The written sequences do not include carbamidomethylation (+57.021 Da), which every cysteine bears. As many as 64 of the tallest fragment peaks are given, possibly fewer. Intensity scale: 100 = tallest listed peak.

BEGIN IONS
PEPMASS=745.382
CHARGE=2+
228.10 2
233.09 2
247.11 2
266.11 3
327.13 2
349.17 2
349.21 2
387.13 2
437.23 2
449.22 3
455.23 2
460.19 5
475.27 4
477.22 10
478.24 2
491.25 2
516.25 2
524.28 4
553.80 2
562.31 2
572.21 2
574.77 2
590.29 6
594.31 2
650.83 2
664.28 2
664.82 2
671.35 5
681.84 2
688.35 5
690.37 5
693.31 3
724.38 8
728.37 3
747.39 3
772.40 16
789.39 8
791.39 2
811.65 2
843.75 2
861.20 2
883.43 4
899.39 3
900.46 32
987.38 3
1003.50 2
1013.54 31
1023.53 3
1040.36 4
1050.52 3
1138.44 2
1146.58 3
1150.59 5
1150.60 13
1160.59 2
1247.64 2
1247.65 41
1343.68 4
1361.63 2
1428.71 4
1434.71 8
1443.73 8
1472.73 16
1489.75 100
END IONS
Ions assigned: 449.22: a5; 460.19: b5-NH3; 477.22: b5; 524.28: y4; 562.31: a6; 590.29: b6; 671.35: y5; 724.38: internal PHLQTF; 772.40: y6; 883.43: y7-NH3; 900.46: y7; 1013.54: y8; 1050.52: b10-NH3; 1150.60: y9; 1247.65: y10; 1343.68: y11-H2O; 1489.75: precursor
Best candidate: GANPHLQTFTFTR
Est. probability: 99%
Formula: C67H100N20O19; Backbone bonds with an ion: 7 of 12; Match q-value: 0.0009; Taxon: Mus musculus; Order not fixed by the main ion series: G1-N3, T10-R13

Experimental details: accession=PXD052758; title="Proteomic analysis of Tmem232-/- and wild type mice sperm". Species: Mus musculus. Sample details: material: sperm from caudal epididymis; time: 8 weeks old; multiplexed genotypes: Tmem232 knockout and wild type. Proteolytic enzyme: trypsin. Tandem mass spectra were obtained on timsTOF Pro. These are deconvoluted peaks, so an ion of higher charge, the precursor included, can appear at its 1+ m/z.